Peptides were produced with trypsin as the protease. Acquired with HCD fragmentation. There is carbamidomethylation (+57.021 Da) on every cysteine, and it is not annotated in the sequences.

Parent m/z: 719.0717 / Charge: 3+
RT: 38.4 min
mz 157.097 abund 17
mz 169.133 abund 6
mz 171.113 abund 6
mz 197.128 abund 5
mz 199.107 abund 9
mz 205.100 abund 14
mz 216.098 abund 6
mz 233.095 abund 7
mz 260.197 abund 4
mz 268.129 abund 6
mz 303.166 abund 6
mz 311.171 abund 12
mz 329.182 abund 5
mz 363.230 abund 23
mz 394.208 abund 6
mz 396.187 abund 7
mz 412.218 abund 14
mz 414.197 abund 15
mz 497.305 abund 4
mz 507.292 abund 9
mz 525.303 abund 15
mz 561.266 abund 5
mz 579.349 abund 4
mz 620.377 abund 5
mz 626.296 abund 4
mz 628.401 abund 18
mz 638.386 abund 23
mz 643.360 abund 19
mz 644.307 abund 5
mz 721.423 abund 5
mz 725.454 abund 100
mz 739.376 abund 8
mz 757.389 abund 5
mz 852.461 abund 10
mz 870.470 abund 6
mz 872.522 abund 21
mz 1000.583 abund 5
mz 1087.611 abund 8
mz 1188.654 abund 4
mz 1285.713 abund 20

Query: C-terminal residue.
Lysine (K).

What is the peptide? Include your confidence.
TMPVNTIIPTSQFPPASILK (0.90)

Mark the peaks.
y2 (260.197); y6 (628.401); y7 (725.454); y7^2 (363.230); y8 (872.522); y9 (1000.583); y10 (1087.611); y11 (1188.654); y12 (1285.713); y12^2 (643.360); b2 (233.095); b6 (644.307); b7 (757.389); b8 (870.470); b6-H2O (626.296); b7-H2O (739.376); b8-H2O (852.461); a2 (205.100); internal-PV-CO (169.133); internal-PT-CO (171.113); internal-PV (197.128); internal-PT (199.107); internal-NT (216.098); internal-PVN (311.171); internal-NTI (329.182); internal-PVNT (412.218); internal-PTSQ (414.197); internal-PVNTI (525.303); internal-PTSQF (561.266); internal-PPASIL (579.349); internal-PVNTII (638.386)

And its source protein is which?
Transcription initiation factor TFIID subunit 4B (TAF4B, Q92750), residues 561 to 580.

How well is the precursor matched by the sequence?
The theoretical value, m/z 719.0659, yields a relative error of +8.1 ppm.

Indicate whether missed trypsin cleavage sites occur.
No.